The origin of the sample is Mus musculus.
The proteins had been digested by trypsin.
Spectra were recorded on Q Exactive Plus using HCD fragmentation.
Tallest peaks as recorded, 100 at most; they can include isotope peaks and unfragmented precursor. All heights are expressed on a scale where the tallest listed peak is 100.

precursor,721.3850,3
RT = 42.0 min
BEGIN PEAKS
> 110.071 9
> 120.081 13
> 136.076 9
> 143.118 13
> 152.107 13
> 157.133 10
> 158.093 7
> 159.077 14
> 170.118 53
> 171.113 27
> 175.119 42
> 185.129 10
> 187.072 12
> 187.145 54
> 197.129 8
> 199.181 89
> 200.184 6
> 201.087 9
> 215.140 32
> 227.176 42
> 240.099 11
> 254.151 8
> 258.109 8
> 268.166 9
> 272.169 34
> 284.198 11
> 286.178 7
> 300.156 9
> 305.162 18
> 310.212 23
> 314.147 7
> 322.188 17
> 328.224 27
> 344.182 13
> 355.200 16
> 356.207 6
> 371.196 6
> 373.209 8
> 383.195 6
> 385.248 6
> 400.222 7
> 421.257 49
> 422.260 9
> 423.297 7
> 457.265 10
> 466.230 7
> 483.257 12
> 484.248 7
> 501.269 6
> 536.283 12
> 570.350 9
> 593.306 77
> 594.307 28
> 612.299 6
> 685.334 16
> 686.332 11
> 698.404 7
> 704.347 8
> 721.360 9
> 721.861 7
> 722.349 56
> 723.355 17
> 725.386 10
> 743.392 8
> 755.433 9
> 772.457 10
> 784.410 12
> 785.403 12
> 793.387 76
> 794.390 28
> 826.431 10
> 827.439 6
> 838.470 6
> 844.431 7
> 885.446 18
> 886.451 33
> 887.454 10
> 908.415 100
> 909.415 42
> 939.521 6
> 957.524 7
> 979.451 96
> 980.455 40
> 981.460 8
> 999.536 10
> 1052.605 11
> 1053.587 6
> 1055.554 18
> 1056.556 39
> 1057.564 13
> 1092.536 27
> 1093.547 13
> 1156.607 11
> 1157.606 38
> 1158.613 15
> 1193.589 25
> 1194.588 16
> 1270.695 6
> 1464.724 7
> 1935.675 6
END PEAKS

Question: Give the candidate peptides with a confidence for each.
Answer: LITLEQGK(+86.04)TLADAEGDVFR
Reliability: highly likely
Other contenders: none found

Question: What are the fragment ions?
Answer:
175.119 → y1+
322.188 → y2+
421.257 → y3+
536.283 → y4+
593.306 → y5+
793.387 → y7+
908.415 → y8+
979.451 → y9+
1092.536 → y10+
1193.589 → y11+
1464.724 → y13+
227.176 → b2+
328.224 → b3+
570.350 → b5+
698.404 → b6+
755.433 → b7+
158.093 → y1-NH3+
305.162 → y2-NH3+
310.212 → b3-H2O+
423.297 → b4-H2O+
1052.605 → b9-H2O+
1053.587 → b9-NH3+
199.181 → a2+
157.133 → internal-LA-CO
159.077 → internal-AD-CO
185.129 → internal-LA
187.072 → internal-AD
187.145 → internal-IT-CO
197.129 → internal-IT-H2O
201.087 → internal-AE
215.140 → internal-IT
240.099 → internal-EQ-H2O
258.109 → internal-EQ
268.166 → internal-TLA-H2O
286.178 → internal-TLA
300.156 → internal-LAD
344.182 → internal-TLE
355.200 → internal-GK(+86.04)T-H2O
371.196 → internal-LEQ
373.209 → internal-GK(+86.04)T
400.222 → internal-QGK(+86.04)
457.265 → internal-ITLE
501.269 → internal-QGK(+86.04)T
120.081 → F immonium
200.184 → a2+ isotope
356.207 → internal-GK(+86.04)T-H2O isotope
422.260 → y3+ isotope
594.307 → y5+ isotope
794.390 → y7+ isotope
909.415 → y8+ isotope
980.455 → y9+ isotope
981.460 → y9+ 2nd isotope
1093.547 → y10+ isotope
1194.588 → y11+ isotope

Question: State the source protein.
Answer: Methylmalonate-semialdehyde/malonate-semialdehyde dehydrogenase [acylating], mitochondrial (Aldh6a1, Q9EQ20), residues 122 to 140.

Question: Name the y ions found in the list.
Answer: y1, y2, y3, y4, y5, y7, y8, y9, y10, y11 and y13.